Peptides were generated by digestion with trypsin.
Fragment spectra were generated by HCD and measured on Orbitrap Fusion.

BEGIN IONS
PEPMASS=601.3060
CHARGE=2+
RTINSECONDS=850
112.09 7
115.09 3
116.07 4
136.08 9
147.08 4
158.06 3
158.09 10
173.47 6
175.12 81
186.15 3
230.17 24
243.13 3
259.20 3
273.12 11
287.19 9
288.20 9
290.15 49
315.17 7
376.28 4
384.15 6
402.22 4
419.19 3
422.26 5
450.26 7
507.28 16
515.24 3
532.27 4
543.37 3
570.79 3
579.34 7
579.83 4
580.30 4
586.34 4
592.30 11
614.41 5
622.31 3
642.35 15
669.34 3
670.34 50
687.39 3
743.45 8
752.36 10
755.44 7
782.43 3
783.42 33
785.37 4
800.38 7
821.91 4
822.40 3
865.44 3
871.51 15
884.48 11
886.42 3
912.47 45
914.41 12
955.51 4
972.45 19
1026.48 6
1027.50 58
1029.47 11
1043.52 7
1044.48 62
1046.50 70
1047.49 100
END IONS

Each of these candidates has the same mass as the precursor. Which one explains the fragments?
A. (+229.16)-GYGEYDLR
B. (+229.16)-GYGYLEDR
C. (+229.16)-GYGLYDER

B ((+229.16)-GYGYLEDR).

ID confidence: 99%
Annotated peaks: 112.09 (imm R-NH3), 136.08 (imm Y), 158.09 (y1-NH3), 175.12 (y1), 230.17 (tag ion), 243.13 (int(LE)), 259.20 (a1), 273.12 (y2-NH3), 287.19 (b1), 290.15 (y2), 419.19 (y3), 422.26 (a2), 450.26 (b2), 507.28 (b3), 515.24 (y4-NH3), 532.27 (y4), 592.30 (precursor-H2O^2), 642.35 (a4), 670.34 (b4), 752.36 (y6), 783.42 (b5), 884.48 (a6), 912.47 (b6), 1027.50 (b7)